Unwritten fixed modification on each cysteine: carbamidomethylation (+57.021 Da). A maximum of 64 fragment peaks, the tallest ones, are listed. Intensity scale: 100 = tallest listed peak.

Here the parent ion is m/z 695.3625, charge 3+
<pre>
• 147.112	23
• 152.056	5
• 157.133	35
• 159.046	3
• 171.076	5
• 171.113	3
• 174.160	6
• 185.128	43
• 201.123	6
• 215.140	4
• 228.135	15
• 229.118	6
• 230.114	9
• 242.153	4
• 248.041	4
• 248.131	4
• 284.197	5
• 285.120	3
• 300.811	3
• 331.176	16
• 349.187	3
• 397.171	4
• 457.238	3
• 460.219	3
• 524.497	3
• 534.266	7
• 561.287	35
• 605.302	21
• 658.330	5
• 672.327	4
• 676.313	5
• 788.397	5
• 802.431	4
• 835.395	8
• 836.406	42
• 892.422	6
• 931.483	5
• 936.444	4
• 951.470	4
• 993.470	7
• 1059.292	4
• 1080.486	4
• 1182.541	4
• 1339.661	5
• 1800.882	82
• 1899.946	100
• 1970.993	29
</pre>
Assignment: LAVECLRVPDEIQPTSEK
Match confidence: strong
Theoretical neutral mass: 2083.0620 Da
Cleavages seen: 7 of 17
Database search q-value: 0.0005
Protein match: Major sperm protein (dct-9, O01778)
Protein's organism: Caenorhabditis elegans
Precursor neutral mass: 2083.066 Da
Peaks accounted for: y1 = 147.112 | a2 = 157.133 | int(AV) = 171.113 | b2 = 185.128 | int(VE-CO) = 201.123 | int(VE) = 229.118 | b3 = 284.197 | y8-H2O++ = 457.238 | y5 = 561.287 | y6-NH3 = 672.327 | y7 = 802.431 | y15-NH3++ = 892.422 | y8 = 931.483 | y15 = 1800.882 | y16 = 1899.946 | y17 = 1970.993

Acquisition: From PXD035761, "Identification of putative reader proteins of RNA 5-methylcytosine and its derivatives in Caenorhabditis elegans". Derived from Caenorhabditis elegans. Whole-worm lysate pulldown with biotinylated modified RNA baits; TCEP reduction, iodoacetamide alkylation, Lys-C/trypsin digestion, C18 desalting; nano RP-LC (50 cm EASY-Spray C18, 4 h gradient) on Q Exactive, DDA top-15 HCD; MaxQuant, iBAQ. Conditions of this sample: material: whole worm lysate, RNA bait pulldown; time: gravid adult; medium: NGM plates with E. coli HB101. Peptides were generated by digestion with trypsin. The mass spectrometer was Q Exactive. The peak lists were processed by MaxQuant, which moves fragments of known charge to their 1+ m/z.